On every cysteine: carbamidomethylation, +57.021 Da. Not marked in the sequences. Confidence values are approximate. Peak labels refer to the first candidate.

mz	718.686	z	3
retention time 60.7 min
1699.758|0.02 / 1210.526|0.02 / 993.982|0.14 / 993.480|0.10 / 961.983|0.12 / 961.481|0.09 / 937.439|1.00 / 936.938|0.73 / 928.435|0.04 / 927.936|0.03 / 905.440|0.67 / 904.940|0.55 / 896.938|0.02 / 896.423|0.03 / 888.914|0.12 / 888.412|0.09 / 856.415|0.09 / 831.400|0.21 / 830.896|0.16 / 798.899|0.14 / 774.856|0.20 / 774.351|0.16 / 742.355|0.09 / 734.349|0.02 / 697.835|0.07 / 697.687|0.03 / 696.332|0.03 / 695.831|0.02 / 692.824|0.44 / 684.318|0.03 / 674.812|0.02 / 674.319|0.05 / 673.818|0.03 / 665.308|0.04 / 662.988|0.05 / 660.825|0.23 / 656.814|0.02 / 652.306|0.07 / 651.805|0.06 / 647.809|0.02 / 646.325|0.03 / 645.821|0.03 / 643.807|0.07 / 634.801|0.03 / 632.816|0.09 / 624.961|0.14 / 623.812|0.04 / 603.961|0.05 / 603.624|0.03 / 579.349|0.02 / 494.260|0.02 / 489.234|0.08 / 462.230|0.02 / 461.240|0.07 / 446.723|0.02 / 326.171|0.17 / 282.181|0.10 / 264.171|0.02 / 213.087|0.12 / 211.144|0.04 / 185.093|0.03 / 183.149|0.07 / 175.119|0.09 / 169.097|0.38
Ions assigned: 175.119 y_1, 692.824 y_13++, 774.351 y_14++, 888.412 y_16++, 936.938 y_17++, 624.961 y_17+++, 993.480 y_18++, 169.097 b_2, 282.181 b_3, 494.260 b_5, 660.825 y_13-CH4SO++, 684.318 y_13-NH3++, 742.355 y_14-CH4SO++, 856.415 y_16-CH4SO++, 904.940 y_17-CH4SO++, 927.936 y_17-H2O++, 961.481 y_18-CH4SO++, 264.171 b_3-H2O, 326.171 internal LPD, 489.234 internal PDLY, 774.856 y_14++ isotope, 888.914 y_16++ isotope, 905.440 y_17-CH4SO++ isotope, 928.435 y_17-H2O++ isotope, 937.439 y_17++ isotope, 961.983 y_18-CH4SO++ isotope, 993.982 y_18++ isotope
Proposed sequence: APLPDLYPFGTM[+15.9949]R[+14.0157]GGGFGDR
Reliability: 0.90
Alternative assignments: nothing close
Modified residues: oxidation on M12 and methylation on R13
Formula: C97H144N26O28S
Bond coverage: 7 of 19
Protein: Probable ATP-dependent RNA helicase DDX17 (DDX17, Q92841)
Protein positions: 69-88
Observed mass: 2153.036 Da
Order not shown by the fragments: A1-P2, P8-D19

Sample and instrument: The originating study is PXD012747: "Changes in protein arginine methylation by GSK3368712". The sample material stems from Homo sapiens. Digestion protease: trypsin. Spectra were acquired by HCD fragmentation.